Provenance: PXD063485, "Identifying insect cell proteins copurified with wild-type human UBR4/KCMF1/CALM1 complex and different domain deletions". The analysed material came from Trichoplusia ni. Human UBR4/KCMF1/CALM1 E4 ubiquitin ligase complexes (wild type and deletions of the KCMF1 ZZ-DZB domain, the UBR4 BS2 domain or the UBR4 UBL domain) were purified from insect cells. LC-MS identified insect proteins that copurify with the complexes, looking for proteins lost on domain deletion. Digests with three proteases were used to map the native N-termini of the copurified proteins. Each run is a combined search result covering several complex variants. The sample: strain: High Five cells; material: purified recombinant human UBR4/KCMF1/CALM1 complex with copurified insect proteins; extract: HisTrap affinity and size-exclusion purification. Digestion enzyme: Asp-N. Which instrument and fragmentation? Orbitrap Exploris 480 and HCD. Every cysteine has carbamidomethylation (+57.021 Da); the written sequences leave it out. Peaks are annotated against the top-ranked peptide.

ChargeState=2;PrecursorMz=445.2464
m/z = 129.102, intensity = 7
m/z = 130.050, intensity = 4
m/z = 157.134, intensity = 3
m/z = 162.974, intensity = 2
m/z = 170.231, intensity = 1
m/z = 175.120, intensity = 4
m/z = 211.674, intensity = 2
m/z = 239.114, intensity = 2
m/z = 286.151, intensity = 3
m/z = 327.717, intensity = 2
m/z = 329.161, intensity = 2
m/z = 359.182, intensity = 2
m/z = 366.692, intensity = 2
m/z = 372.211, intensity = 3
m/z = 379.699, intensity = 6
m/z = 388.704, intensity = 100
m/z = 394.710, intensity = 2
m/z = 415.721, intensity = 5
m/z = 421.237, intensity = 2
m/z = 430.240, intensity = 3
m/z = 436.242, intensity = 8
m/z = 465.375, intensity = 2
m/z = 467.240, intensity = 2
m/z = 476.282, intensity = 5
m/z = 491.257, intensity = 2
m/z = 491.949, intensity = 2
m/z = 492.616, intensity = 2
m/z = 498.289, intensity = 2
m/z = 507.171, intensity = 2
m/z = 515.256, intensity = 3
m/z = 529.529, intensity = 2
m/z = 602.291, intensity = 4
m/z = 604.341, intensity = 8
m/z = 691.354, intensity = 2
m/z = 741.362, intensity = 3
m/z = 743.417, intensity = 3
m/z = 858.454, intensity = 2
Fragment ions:
y(4)	476.28
y(5) +Q	604.34
b(1) +(ac)-S	130.05
b(2) +R	286.15
b(4) +QT	515.26
b(5) +S	602.29
b(6) 2+ +R	379.70
y(6)-NH3	743.42
y(6)-NH3 2+	372.21
b(6)-NH3	741.36
p-H2O 2+	436.24
Likeliest peptide: (ac)-SRQTSRL
Reliability: near certain, 99%
Runners-up: nothing close
Precursor mass error: +0.6 ppm; Matched intensity: 24%; Bond coverage: 6 of 6; Protein's organism: Trichoplusia ni